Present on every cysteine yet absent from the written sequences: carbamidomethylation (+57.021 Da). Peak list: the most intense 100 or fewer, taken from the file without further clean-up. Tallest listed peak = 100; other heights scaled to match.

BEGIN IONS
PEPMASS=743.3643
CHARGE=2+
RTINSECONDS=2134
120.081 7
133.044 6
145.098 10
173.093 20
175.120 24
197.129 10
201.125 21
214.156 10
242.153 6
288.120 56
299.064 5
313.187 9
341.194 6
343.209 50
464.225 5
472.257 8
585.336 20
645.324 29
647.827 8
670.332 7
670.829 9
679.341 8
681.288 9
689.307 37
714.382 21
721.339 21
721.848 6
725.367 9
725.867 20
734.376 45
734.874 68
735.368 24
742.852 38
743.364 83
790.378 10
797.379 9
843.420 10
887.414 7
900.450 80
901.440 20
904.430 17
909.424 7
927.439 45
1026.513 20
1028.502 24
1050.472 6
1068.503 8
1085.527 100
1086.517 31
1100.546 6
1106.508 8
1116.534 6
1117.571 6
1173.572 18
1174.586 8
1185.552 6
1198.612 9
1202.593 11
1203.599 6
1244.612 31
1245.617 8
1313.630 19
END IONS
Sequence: TADLGQGEELEPAR
P(correct): 99%
Modifications: none
Calculated mass: 1484.7107 Da
Error: +2.3 ppm
Share of listed intensity explained: 43%
Cleavages seen: 11 of 13
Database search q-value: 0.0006
From protein: Argininosuccinate synthase (argG, Q57FU2)
Residues: 39-52
Organism: Brucella abortus
Precursor neutral mass: 1484.714 Da
Peptide ends: one end was not made by the enzyme
Explained peaks: 175.12 -> y_1 | 343.21 -> y_3 | 472.26 -> y_4 | 585.34 -> y_5 | 714.38 -> y_6 | 843.42 -> y_7 | 900.45 -> y_8 | 1028.50 -> y_9 | 1085.53 -> y_10 | 1198.61 -> y_11 | 1313.63 -> y_12 | 173.09 -> b_2 | 288.12 -> b_3 | 1068.50 -> y_10-NH3 | 145.10 -> a_2 | 743.36 -> p²⁺

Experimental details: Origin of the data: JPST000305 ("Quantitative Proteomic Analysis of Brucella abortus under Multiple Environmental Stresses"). Sample species: Brucella abortus. The protease here was trypsin. Acquired on Q Exactive.